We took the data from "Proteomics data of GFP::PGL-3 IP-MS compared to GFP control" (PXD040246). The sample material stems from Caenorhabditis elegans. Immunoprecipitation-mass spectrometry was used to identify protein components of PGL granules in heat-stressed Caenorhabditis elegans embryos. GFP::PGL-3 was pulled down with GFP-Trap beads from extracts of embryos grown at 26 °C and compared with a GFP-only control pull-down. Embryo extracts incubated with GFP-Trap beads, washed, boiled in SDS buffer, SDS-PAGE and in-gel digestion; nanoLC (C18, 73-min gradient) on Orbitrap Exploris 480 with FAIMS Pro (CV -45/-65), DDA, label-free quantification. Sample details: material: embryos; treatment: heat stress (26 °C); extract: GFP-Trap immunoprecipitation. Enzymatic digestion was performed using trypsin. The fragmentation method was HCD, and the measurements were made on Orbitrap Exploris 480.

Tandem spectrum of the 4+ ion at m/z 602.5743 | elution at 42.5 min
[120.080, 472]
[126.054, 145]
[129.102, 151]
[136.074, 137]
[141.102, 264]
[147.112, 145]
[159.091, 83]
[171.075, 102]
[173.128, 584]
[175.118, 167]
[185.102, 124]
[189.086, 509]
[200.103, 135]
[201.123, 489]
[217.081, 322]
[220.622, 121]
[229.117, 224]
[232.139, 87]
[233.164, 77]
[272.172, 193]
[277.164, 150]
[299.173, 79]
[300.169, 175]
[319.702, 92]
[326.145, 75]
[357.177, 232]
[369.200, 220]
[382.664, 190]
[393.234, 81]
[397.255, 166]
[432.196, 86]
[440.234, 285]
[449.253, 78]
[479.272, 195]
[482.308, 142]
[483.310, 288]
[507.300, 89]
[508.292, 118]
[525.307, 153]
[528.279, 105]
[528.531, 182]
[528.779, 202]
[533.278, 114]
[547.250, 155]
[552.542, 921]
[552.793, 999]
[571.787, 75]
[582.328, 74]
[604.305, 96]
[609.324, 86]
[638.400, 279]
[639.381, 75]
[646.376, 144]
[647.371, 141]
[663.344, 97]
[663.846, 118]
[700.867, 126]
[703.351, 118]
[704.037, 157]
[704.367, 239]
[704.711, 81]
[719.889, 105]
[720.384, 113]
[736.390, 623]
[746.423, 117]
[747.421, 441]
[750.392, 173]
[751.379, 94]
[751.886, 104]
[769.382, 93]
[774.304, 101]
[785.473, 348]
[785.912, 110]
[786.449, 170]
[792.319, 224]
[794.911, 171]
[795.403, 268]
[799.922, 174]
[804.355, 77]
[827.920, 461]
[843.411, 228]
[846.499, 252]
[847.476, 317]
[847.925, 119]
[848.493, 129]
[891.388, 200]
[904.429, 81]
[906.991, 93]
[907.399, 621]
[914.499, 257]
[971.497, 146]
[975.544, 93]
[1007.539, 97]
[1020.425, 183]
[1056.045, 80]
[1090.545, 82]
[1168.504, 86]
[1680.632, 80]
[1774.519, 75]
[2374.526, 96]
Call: SLPPAETIVSNRPYLTDIAHGR [99%]
Theoretical neutral mass: 2406.2656 Da | Mass error: +1.1 ppm | Explained intensity: 34% | Bonds covered: 12 of 21 | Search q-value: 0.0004 | Protein match: WH2 domain-containing protein (CELE_Y4C6B.1, Q9UB01) | Measured neutral mass: 2406.268 Da
Identified fragments: y20⁴⁺ iso1 = 552.793, y20⁴⁺ = 552.542, y20³⁺ = 736.390, a2 = 173.128, b2 = 201.123, y4 = 440.234, y19³⁺ iso1 = 704.367, y3 = 369.200, y19⁴⁺ iso2 = 528.779, y19⁴⁺ iso1 = 528.531, y14²⁺ = 799.922, y13²⁺ = 750.392, y1 = 175.118, y19³⁺ = 704.037, y5²⁺ = 277.164, y17²⁺ = 971.497, Imm-Y = 136.074, y3²⁺ = 185.102, y4²⁺ = 220.622, y19⁴⁺ = 528.279, y7-H2O = 751.379, y7 = 769.382, y16²⁺ = 906.991, y2 = 232.139, int(PPAETI) = 609.324